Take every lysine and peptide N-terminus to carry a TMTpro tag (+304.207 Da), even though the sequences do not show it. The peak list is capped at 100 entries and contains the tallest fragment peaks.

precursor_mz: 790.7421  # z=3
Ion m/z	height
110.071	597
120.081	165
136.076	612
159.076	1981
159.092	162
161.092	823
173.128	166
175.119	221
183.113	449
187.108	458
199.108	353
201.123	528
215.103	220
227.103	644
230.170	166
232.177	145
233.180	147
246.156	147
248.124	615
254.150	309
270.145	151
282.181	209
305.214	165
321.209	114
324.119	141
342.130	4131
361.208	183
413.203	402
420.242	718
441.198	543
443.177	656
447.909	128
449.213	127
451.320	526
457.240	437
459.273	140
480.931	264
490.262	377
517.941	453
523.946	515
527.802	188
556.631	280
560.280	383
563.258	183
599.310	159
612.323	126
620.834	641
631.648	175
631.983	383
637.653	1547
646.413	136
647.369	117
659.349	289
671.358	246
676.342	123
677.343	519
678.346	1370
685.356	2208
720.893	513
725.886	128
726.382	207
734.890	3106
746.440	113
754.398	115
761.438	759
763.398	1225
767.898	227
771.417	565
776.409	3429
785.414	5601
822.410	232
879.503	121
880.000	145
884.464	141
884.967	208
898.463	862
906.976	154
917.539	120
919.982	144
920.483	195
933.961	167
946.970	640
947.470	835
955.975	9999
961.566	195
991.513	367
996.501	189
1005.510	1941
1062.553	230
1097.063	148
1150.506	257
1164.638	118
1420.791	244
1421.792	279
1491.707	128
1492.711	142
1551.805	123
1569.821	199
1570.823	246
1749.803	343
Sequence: DLIDRHGEEVTPEDVLSAA
ID confidence: 0.99
Formula: C95[13C]7H165N25[15N]2O37
Error: +0.4 ppm
Intensity explained: 71%
Backbone bonds with an ion: 14 of 18
Neutral mass: 2369.204 Da
Peptide ends: one end was not made by the enzyme
Assigned peaks: 955.98 = b14²⁺, 785.41 = b11²⁺, 342.13 = PED internal, 776.41 = b11-H2O²⁺, 734.89 = b10²⁺, 685.36 = b9²⁺, 159.08 = SA internal, 1005.51 = b15²⁺, 898.46 = b13²⁺, 947.47 = b14-NH3²⁺, 161.09 = y2, 761.44 = b4, 420.24 = b1, 443.18 = TPED internal, 227.10 = PE internal, 620.83 = b8²⁺, 946.97 = b14-H2O²⁺, 248.12 = y3, 110.07 = immonium H, 441.20 = PEDV internal, 201.12 = VT internal, 187.11 = DV-CO internal, 183.11 = VT-H2O internal, 199.11 = TP internal, 1570.82 = b11 iso1, 215.10 = DV internal, 726.38 = b10-NH3²⁺, 1569.82 = b11, 996.50 = b15-H2O²⁺, 527.80 = b6²⁺, 361.21 = y4, 173.13 = VT-CO internal, 305.21 = intact tag, 1097.06 = b17-NH3²⁺, 324.12 = PED-H2O internal, 459.27 = b5²⁺, 646.41 = b3, 725.89 = b10-H2O²⁺, 612.32 = b8-NH3²⁺, 1551.81 = b11-H2O, 917.54 = b5

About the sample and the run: This sample is of Mus musculus origin. Sample details: extract: streptavidin-enriched biotinylated proteins; fraction: fraction 3. Protease: trypsin. Tandem mass spectra were obtained by HCD.